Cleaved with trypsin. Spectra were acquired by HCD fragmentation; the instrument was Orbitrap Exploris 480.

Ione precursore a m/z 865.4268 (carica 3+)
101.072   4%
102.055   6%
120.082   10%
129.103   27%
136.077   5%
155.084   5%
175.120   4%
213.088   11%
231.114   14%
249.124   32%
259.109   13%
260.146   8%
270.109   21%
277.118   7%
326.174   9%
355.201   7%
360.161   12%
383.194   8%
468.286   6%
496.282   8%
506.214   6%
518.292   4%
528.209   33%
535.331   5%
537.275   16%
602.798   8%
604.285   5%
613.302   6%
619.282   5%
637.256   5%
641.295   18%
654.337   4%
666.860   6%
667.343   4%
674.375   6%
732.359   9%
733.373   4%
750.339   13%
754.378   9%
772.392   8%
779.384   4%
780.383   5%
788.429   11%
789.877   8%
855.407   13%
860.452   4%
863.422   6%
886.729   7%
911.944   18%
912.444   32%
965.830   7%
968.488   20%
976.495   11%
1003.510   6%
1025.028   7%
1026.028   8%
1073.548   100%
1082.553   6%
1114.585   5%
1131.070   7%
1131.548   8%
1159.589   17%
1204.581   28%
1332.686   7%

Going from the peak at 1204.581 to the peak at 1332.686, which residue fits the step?
The residue matching the gap of 128.105 is lysine (K), residue mass 128.095.

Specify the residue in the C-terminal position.
Residue: arginine (R).

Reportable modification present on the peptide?
No, there is none to report.

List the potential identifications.
EFGPDLILMDMKMPGMNGVETLR (near certain, 99%)

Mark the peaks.
102.055 -> a1, 120.082 -> immonium F, 155.084 -> internal GP, 175.120 -> y1, 213.088 -> internal PD, 249.124 -> a2, 259.109 -> b2-H2O, 260.146 -> internal MK, 270.109 -> internal GPD, 277.118 -> b2, 326.174 -> internal PDL, 360.161 -> internal LMD, 383.194 -> internal GPDL, 506.214 -> internal MDMK, 518.292 -> y4, 528.209 -> b5-H2O, 537.275 -> y10++, 602.798 -> y11++, 641.295 -> b6-H2O, 732.359 -> y13++, 754.378 -> b7-H2O, 772.392 -> b7, 788.429 -> y7, 789.877 -> y14++, 855.407 -> y15++, 911.944 -> y16++, 912.444 -> y16++ iso1, 968.488 -> y17++, 976.495 -> y9, 1025.028 -> y18++, 1073.548 -> y10, 1082.553 -> y19++, 1131.070 -> y20++, 1131.548 -> b10, 1159.589 -> y21++, 1204.581 -> y11, 1332.686 -> y12

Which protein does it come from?
Stage 0 sporulation protein A homolog (DEACI_0380, A0A8S0VVL3), residues 43 to 65.

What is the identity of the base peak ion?
What appears at m/z 1073.548 is y10, namely the last 10 residues (PGMNGVETLR), charge 1+.

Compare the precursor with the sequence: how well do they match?
Compared with the calculated m/z (865.4210), the error amounts to +6.7 ppm.

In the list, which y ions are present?
y1, y4, y7, y9, y10, y11, y12, y13, y14, y15, y16, y17, y18, y19, y20 and y21.